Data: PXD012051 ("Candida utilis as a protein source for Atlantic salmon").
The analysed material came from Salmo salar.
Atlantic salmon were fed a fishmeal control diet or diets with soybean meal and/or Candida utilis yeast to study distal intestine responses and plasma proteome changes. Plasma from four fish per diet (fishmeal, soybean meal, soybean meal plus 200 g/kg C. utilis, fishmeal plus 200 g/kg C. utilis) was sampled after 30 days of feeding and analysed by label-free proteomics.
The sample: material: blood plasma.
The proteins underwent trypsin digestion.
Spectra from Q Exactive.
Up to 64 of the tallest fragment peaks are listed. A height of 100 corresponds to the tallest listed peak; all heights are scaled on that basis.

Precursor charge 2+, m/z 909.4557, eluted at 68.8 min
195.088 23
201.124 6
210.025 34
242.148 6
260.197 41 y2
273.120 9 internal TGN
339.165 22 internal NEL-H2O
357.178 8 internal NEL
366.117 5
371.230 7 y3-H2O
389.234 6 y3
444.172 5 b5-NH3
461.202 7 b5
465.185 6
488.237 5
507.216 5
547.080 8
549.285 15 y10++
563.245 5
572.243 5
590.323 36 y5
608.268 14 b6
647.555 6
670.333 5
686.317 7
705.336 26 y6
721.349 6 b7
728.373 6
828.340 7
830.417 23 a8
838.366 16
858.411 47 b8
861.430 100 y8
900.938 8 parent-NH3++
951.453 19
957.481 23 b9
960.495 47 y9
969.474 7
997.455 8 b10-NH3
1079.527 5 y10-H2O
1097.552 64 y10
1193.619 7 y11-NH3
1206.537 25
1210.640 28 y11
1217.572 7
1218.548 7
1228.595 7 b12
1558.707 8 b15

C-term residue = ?
Lysine, written K.

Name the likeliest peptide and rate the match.
1) TSTGNFLHVGVDSNELK: confident, 99%

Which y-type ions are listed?
y2, y3, y5, y6, y8, y9, y10 and y11.